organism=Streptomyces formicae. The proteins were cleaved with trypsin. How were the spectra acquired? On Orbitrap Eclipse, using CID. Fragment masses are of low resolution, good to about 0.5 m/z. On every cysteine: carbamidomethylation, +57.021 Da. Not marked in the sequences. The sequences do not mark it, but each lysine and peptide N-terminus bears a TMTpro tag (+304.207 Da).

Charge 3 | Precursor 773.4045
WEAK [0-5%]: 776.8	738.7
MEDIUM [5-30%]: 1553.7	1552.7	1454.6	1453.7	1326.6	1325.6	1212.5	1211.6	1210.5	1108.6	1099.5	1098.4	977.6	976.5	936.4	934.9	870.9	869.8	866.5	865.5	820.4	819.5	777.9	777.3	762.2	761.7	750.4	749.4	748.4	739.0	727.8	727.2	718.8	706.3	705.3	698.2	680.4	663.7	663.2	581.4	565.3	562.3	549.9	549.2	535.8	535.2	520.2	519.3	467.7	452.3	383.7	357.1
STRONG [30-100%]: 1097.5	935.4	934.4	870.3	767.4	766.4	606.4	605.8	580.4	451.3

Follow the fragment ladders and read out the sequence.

The precursor is at m/z 773.4045, its charge is 3+, and its neutral mass is 2317.192 Da.

y series, read from the C-terminus, beginning at water plus a proton (19.018):
y1 451.3: +432.3 = K(+304.21)
y2 580.4: +129.1 = E
y3 766.4: +186.0 = W
y4 865.5: +99.1 = V
y6 1108.6: +243.1 = tentatively D + Q, or E + N, or G + W, or R + S, order unknown
Going from the last y ion to the whole peptide (MH+): 1209.6 = an open gap

Reading the b ions from the N-terminus, with a proton (1.007) as the start:
b2 519.3: +518.3 = tentatively D + V, or L/I + T, after taking off the terminal +304.21, order unknown
b3 705.3: +186.0 = W
b4 819.5: +114.2 = N
b6 1097.5: +278.0 = tentatively D + Y, or F + M, or M + M(+15.99), order unknown
b7 1210.5: +113.0 = L/I
b8 1325.6: +115.1 = D
b9 1453.7: +128.1 = Q
b10 1552.7: +99.0 = V
Remaining mass between the last b ion and MH+ - H2O: 747.5 = an open gap

These steps get as far as [518.3 Da]WN[278.0 Da]LDQVWEK, leaving the gaps open. L = Leu or Ile.

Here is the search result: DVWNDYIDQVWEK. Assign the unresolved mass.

Gap 518.3 -> [TMTpro]-DV (518.303)
Gap 278.0 -> DY (278.090)
Peptide mass: 2317.188 Da (calculated).

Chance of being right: 99%
What each peak is:
383.7  y3++
451.3  y1
452.3  y1 13C
467.7  b5++
519.3  b2
549.2  b6++
562.3  y2-H2O
580.4  y2
581.4  y2 13C
605.8  b7++
663.7  b8++
705.3  b3
706.3  b3 13C
727.8  b9++
748.4  y3-H2O
749.4  y3-NH3
766.4  y3
767.4  y3 13C
777.3  b10++
819.5  b4
865.5  y4
866.5  y4 13C
870.3  b11++
934.9  b12++
976.5  y5-NH3
1097.5  b6
1098.4  b6 13C
1108.6  y6
1210.5  b7
1325.6  b8
1453.7  b9
1552.7  b10